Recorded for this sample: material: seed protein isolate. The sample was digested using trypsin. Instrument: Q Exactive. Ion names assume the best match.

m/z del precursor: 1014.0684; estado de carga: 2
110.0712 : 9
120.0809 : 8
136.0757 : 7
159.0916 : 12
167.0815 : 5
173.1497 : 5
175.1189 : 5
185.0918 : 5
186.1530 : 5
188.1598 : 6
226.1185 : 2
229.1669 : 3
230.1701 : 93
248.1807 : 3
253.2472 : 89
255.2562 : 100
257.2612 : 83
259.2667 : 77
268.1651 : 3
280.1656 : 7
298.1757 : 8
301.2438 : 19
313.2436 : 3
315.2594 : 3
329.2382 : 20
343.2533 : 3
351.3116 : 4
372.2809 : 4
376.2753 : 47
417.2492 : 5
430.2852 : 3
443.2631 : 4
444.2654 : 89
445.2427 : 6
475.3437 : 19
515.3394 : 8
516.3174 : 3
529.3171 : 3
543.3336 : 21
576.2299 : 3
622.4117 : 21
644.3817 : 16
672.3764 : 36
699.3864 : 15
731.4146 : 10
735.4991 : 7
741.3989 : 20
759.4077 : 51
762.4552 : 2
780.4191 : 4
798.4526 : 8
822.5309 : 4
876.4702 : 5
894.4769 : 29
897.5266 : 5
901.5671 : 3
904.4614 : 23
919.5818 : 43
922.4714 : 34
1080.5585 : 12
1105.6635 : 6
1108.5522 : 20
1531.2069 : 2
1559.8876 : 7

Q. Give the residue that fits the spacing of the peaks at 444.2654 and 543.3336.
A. Observed 99.0682, residue mass 99.0684, matched to valine (V).

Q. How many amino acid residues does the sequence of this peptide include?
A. It contains 13 residues.

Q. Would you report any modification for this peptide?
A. Yes. Mods: a TMT 6/10/11-plex tag on the N-terminus and a TMT 6/10/11-plex tag on K13.

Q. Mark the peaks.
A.
376.2753  y1 +K[TMT6plex]
475.3437  y2 +V
622.4117  y3 +F
735.4991  y4 +L
822.5309  y5 +S
919.5818  y6 +P
1105.6635  y7 +W
329.2382  b1 +[TMT6plex]-V
444.2654  b2 +D
543.3336  b3 +V
672.3764  b4 +E
759.4077  b5 +S
922.4714  b6 +Y
1108.5522  b7 +W
901.5671  y6-H2O
741.3989  b5-H2O
904.4614  b6-H2O
301.2438  a1
515.3394  a3
644.3817  a4
731.4146  a5
894.4769  a6
1080.5585  a7
167.0815  int. PS-H2O
185.0918  int. PS
280.1656  int. PSL-H2O
298.1757  int. PSL
445.2427  int. PSLF
120.0809  imm F
136.0757  imm Y
159.0916  imm W
230.1701  cleaved tag

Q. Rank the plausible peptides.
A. [TMT6plex]-VDVESYWPSLFVK[TMT6plex]
Est. probability: 99%
Lower-ranked matches: none found